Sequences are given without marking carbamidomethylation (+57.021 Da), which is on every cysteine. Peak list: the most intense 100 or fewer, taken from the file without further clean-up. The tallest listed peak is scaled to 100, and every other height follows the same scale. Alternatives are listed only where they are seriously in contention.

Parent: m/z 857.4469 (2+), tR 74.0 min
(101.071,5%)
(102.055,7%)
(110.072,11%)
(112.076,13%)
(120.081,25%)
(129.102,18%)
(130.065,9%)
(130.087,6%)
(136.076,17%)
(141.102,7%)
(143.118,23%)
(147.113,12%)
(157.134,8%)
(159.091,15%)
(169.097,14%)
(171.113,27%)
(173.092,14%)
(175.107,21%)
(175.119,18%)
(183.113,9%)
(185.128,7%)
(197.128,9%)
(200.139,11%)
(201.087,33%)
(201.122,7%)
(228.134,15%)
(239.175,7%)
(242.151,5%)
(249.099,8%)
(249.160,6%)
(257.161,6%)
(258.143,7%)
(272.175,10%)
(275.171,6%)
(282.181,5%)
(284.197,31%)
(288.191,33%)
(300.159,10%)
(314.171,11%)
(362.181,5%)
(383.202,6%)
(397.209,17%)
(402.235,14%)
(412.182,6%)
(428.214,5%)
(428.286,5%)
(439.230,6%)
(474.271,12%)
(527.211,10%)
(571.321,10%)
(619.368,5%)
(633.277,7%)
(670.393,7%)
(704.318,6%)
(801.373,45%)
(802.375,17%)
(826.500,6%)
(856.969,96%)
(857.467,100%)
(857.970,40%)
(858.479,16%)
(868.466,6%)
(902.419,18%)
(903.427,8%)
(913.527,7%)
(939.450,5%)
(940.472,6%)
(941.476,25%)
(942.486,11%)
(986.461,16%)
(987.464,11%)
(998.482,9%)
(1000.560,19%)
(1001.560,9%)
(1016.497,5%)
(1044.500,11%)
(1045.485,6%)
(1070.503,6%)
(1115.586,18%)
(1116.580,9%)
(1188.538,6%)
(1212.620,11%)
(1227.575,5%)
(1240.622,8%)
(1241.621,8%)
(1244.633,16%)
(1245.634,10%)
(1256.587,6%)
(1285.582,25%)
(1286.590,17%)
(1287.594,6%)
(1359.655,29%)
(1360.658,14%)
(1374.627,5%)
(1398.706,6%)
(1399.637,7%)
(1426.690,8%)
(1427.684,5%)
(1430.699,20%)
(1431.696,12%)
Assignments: none made
What it could be: not identified

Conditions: The biological material was derived from Homo sapiens. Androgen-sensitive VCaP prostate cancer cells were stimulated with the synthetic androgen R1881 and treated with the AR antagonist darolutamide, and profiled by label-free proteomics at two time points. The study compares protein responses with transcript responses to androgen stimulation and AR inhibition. Sample conditions: strain: VCaP; material: prostate cancer cell line. Digestion of the proteins employed trypsin. Which instrument and fragmentation? Q Exactive Plus and HCD.